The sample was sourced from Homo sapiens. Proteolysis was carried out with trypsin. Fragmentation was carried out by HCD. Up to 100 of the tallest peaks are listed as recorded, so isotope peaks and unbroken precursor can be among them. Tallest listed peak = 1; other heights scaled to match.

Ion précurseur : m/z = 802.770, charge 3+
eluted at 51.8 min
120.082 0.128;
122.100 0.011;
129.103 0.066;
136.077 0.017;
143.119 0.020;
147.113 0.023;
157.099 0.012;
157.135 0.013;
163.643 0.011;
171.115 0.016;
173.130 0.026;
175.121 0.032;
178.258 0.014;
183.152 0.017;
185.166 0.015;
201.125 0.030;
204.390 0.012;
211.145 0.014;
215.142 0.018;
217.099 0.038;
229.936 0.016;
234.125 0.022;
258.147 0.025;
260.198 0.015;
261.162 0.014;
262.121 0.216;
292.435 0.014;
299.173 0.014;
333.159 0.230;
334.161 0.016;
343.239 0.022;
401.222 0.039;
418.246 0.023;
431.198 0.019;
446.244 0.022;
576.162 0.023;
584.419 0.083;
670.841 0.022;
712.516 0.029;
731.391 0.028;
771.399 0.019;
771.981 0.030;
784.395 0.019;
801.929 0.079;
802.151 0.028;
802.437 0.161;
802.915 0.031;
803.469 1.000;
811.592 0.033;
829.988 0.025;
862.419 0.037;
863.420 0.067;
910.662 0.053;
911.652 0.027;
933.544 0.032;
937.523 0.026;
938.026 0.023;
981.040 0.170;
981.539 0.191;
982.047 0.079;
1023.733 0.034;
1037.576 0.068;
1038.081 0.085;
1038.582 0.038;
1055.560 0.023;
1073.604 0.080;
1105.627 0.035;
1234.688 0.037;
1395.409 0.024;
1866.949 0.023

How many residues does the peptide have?
21 residues long.

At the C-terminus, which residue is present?
Lysine (K)

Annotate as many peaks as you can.
* 120.08 = imm. F
* 129.10 = y1-H2O
* 147.11 = y1
* 173.13 = IS-CO internal
* 183.15 = PI-CO internal
* 201.13 = IS internal
* 211.15 = PI internal
* 234.13 = a2
* 262.12 = b2
* 299.17 = NAI internal
* 333.16 = b3
* 334.16 = b3 13C
* 418.25 = a4
* 446.24 = b4
* 584.42 = y5
* 712.52 = y6
* 771.98 = y13++
* 811.59 = y7
* 910.66 = y8
* 937.52 = y16++
* 938.03 = y16++ 13C
* 981.04 = y17++
* 981.54 = y17++ 13C
* 982.05 = y17++ 13C2
* 1023.73 = y9
* 1037.58 = y18++
* 1038.08 = y18++ 13C
* 1038.58 = y18++ 13C2

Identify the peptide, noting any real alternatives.
FNAISSEDFDQELVVKPIKVK
Reliability: good

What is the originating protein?
Tectonin beta-propeller repeat-containing protein 2 (TECPR2, O15040), residues 444 to 464.

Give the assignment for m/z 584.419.
m/z 584.419 is labelled y5, which refers to the last 5 residues (PIKVK), charge 1+.

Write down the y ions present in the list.
y1, y5, y6, y7, y8, y9, y13, y16, y17 and y18.